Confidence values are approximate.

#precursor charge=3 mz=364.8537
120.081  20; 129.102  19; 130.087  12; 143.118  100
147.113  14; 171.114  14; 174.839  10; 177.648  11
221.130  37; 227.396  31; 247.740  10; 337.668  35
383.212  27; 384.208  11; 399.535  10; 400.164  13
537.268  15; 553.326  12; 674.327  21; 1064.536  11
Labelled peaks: 143.118 [a2]; 337.668 [y5++]; 674.327 [y5]; 120.081 [immonium F]; 129.102 [y1-H2O]; 537.268 [y4]; 147.113 [y1]; 171.114 [b2]; 130.087 [y1-NH3]
Call: GITFHNFEK [99%]
Modified residues: none
Share of listed intensity explained: 58%
Cleavages seen: 4 of 8
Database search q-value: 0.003
Measured neutral mass: 1091.539 Da

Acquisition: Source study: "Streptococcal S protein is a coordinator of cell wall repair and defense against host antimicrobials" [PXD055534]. organism=Streptococcus pneumoniae D39. The sample: strain: D39; material: cell lysate; medium: C+Y medium; time: exponential phase (OD600 0.2); extract: GFP-Trap pull-down. Proteolytic enzyme: trypsin. Recorded on Orbitrap Exploris 480.